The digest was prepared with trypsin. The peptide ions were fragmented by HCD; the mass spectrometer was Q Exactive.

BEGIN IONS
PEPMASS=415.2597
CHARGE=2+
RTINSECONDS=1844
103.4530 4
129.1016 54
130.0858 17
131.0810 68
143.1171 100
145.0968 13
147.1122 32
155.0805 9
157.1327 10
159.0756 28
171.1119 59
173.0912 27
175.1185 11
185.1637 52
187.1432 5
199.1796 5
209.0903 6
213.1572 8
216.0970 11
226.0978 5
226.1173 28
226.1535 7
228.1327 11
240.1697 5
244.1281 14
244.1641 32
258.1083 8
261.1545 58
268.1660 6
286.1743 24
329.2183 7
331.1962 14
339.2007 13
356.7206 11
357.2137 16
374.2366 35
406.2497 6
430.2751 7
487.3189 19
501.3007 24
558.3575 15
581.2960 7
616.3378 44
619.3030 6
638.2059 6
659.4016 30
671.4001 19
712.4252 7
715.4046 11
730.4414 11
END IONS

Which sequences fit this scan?
VATAILNK 99%

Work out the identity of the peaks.
- 143.1171: a2
- 171.1119: b2
- 261.1545: y2
- 129.1016: y1-H2O
- 374.2366: y3
- 244.1641: y4^2+
- 147.1122: y1
- 659.4016: y6
- 173.0912: internal AT
- 286.1743: internal TAI
- 487.3189: y4
- 130.0858: y1-NH3
- 357.2137: y3-NH3
- 558.3575: y5
- 244.1281: y2-NH3
- 145.0968: internal AT-CO
- 228.1327: internal LN
- 356.7206: y7-H2O^2+
- 730.4414: y7
- 155.0805: internal AT-H2O
- 712.4252: y7-H2O
- 406.2497: prec-H2O^2+
- 268.1660: internal TAI-H2O

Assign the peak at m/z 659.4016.
mz=659.4016; ion=y6; description=the last 6 residues (TAILNK), charge 1+